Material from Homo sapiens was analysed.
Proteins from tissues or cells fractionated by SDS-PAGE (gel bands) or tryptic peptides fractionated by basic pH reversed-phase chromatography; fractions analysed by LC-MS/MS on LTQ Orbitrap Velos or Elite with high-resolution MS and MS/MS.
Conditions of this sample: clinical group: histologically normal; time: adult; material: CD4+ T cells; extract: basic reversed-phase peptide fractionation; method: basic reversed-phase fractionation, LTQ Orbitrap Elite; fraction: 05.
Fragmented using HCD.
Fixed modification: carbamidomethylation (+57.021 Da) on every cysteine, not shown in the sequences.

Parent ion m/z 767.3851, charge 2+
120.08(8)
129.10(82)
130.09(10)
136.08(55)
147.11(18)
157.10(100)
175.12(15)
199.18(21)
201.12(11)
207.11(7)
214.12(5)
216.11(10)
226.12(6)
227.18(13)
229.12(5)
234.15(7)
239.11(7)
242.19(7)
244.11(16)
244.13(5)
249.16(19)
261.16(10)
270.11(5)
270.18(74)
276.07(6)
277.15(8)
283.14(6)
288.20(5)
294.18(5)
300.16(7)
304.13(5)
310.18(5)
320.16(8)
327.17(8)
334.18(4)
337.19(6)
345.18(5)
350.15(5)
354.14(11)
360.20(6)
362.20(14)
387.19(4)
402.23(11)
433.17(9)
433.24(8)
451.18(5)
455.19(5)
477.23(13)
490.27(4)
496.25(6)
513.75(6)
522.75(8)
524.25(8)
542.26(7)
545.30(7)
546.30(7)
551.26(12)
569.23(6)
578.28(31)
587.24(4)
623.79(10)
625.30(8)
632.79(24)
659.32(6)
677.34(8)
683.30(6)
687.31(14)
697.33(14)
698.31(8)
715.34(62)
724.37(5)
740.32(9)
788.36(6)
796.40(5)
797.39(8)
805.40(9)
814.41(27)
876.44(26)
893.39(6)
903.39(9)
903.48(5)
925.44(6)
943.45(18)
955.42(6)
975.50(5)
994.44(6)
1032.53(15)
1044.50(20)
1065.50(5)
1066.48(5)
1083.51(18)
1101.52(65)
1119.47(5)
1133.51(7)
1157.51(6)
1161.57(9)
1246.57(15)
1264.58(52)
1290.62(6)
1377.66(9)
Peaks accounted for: {"147.11": "y1 +K", "261.16": "y2 +N", "362.20": "y3 +T", "477.23": "y4 +D", "578.28": "y5 +T", "715.34": "y6 +H", "814.41": "y7 +V", "943.45": "y8 +E", "1044.50": "y9 +T", "522.75": "y9^2", "1101.52": "y10 +G", "551.26": "y10^2", "1264.58": "y11 +Y", "632.79": "y11^2", "1377.66": "y12 +L", "157.10": "b1 +[+43.0058]-L", "270.18": "b2 +L", "433.24": "b3 +Y", "490.27": "b4 +G", "130.09": "y1-NH3", "244.13": "y2-NH3", "345.18": "y3-NH3", "697.33": "y6-H2O", "698.31": "y6-NH3", "796.40": "y7-H2O", "925.44": "y8-H2O", "513.75": "y9-H2O^2", "1083.51": "y10-H2O", "542.26": "y10-H2O^2", "1246.57": "y11-H2O", "623.79": "y11-H2O^2", "129.10": "a1", "242.19": "a2", "201.12": "int. EV-CO", "229.12": "int. EV", "239.11": "int. HT", "249.16": "int. LY-CO", "277.15": "int. LY", "334.18": "int. LYG", "354.14": "int. HTD", "387.19": "int. GTEV", "451.18": "int. YGTE", "455.19": "int. HTDT", "136.08": "immonium Y"}
Best match: [+43.0058]-LLYGTEVHTDTNK (prob. 90%)
Modified residues: carbamylation on the N-terminus
Molecular formula: C66H104N18O24
Monoisotopic mass: 1532.7471 Da
Mass error: +5.6 ppm
Matched intensity: 67%
From protein: Chloride intracellular channel protein 1 (CLIC1, O00299)
Residues the ladder does not order: none